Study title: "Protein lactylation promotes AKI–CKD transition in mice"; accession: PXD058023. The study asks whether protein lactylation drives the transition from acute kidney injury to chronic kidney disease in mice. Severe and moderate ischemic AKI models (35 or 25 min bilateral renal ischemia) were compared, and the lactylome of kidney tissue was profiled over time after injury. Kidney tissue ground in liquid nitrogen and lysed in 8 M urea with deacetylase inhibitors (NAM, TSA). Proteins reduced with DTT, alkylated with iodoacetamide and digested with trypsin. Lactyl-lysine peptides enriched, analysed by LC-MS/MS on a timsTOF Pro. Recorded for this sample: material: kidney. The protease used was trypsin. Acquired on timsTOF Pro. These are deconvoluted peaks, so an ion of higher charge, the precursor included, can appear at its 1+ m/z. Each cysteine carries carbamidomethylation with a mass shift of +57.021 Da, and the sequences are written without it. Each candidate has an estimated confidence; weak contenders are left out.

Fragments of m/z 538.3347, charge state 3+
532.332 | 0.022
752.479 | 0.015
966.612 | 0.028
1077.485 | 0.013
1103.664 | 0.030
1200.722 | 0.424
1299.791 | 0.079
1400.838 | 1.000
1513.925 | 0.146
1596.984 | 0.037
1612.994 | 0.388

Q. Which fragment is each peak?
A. 532.332 -> precursor-H2O^3 | 752.479 -> y6 | 966.612 -> y7 | 1103.664 -> y8 | 1200.722 -> y9 | 1299.791 -> y10 | 1400.838 -> y11 | 1513.925 -> y12 | 1612.994 -> precursor

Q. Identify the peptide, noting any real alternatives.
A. VITVPHK(hib)IITHLR 90%

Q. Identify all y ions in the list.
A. y6, y7, y8, y9, y10, y11 and y12.